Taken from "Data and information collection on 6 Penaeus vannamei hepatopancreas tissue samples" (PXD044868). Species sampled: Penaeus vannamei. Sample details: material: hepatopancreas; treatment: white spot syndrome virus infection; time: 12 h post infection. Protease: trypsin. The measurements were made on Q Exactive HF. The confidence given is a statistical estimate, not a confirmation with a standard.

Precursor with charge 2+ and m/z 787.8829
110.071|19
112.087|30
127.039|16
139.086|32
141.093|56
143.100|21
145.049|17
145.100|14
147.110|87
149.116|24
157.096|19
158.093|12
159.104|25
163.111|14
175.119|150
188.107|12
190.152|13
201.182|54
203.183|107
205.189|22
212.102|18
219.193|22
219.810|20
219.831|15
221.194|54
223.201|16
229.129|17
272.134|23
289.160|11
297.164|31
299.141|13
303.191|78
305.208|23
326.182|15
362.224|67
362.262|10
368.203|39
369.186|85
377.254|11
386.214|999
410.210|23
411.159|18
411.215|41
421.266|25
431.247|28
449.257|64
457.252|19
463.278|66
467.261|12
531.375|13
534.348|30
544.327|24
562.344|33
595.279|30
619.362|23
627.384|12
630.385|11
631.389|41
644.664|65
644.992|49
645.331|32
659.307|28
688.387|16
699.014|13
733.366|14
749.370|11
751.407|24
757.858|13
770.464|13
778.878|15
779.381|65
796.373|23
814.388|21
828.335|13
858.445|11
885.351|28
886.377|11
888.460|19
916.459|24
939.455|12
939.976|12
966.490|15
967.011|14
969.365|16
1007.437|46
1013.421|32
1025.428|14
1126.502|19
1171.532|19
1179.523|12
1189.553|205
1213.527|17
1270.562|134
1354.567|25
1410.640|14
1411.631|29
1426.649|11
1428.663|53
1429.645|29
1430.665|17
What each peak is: 110.071 = immonium H, 112.087 = immonium R-NH3, 158.093 = y1-NH3, 175.119 = y1, 212.102 = int(PN), 272.134 = y2-NH3, 289.160 = y2, 368.203 = y3-H2O, 369.186 = y3-NH3, 386.214 = y3, 411.159 = int(HGTD), 421.266 = a2, 431.247 = b2-H2O, 449.257 = b2, 534.348 = a3, 562.344 = b3, 595.279 = b9++, 619.362 = b4, 659.307 = y6, 778.878 = p-H2O++, 779.381 = p-NH3++, 796.373 = y7, 888.460 = a6, 916.459 = b6, 1013.421 = y9, 1126.502 = y10, 1171.532 = b9-H2O, 1189.553 = b9, 1213.527 = y11
Peptide: (itraq8)-GSLGC(cam)HGTDPNR 99%
Chemical formula: C56[13C]7H103N22[15N]O22S | Calculated monoisotopic mass: 1573.7574 Da | Mass error: -3.9 ppm | Intensity explained: 52% | Bonds covered: 9 of 11 | Species: Penaeus vannamei | Specificity: one end was not made by the enzyme | Order taken from the database: G7-D9